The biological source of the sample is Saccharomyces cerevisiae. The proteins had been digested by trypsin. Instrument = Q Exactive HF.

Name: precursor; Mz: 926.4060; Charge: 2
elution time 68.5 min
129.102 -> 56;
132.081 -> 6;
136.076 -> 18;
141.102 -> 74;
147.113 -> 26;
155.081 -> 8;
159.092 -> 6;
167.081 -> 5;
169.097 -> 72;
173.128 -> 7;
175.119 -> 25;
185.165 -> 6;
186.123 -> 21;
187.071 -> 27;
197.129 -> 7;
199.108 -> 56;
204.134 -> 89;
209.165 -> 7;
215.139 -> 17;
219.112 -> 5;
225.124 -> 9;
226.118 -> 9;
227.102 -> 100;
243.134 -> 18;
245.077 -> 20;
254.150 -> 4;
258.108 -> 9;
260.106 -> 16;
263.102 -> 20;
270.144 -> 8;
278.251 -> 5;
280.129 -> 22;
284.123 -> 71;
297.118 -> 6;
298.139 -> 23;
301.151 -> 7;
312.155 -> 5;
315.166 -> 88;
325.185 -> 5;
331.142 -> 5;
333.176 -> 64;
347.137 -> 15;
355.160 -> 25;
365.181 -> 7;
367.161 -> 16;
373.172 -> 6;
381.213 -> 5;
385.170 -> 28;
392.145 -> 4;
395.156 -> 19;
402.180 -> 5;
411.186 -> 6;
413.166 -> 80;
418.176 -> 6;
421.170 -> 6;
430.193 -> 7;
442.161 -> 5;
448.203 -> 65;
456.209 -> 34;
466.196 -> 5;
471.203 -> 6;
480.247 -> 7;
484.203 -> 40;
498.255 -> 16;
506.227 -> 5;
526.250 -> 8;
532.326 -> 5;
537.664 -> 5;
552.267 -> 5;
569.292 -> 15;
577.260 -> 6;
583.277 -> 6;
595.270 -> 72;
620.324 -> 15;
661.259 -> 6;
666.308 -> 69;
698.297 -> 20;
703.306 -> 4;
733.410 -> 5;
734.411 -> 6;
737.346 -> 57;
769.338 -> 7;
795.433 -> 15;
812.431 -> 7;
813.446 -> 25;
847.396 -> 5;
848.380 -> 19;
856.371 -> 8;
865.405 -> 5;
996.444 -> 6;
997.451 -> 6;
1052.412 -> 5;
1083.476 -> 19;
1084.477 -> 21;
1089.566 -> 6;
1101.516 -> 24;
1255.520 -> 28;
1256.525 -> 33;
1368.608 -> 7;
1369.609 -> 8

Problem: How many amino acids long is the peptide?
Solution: 18 residues long.

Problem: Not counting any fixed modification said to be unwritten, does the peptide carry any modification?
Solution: Modifications to report: none.

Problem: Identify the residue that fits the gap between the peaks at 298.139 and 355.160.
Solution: The residue mass of glycine (G) is 57.021, which matches the gap of 57.021.

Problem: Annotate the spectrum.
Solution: y1 at 147.113, y2 at 204.134, y3 at 333.176, y4 at 448.203, y5 at 595.270, y6 at 666.308, y7 at 737.346, y8 at 865.405, y9 at 996.444, y10 at 1083.476, y12 at 1255.520, y13 at 1368.608, b2 at 169.097, b3 at 298.139, b4 at 355.160, b5 at 484.203, b8 at 769.338, b9 at 856.371, y1-H2O at 129.102, y2-H2O at 186.123, y3-H2O at 315.166, y4-H2O at 430.193, y5-H2O at 577.260, y8-H2O at 847.396, y8-NH3 at 848.380, b3-H2O at 280.129, b5-H2O at 466.196, a2 at 141.102, a3 at 270.144, a5 at 456.209, EG internal at 187.071, PE-CO internal at 199.108, EL-CO internal at 215.139, AF internal at 219.112, EL-H2O internal at 225.124, PE internal at 227.102, EL internal at 243.134, DE internal at 245.077, MQ internal at 260.106, FD internal at 263.102, PEG internal at 284.123, MQA internal at 331.142, SMQ internal at 347.137, LGDS internal at 373.172, FDE internal at 392.145, MQAA internal at 402.180, PEGE internal at 413.166, SMQA internal at 418.176, PEGEL internal at 526.250, y9 13C at 997.451, y10 13C at 1084.477, y12 13C at 1256.525, y13 13C at 1369.609

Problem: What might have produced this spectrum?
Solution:
1. APEGELGDSMQAAFDEGK (99%)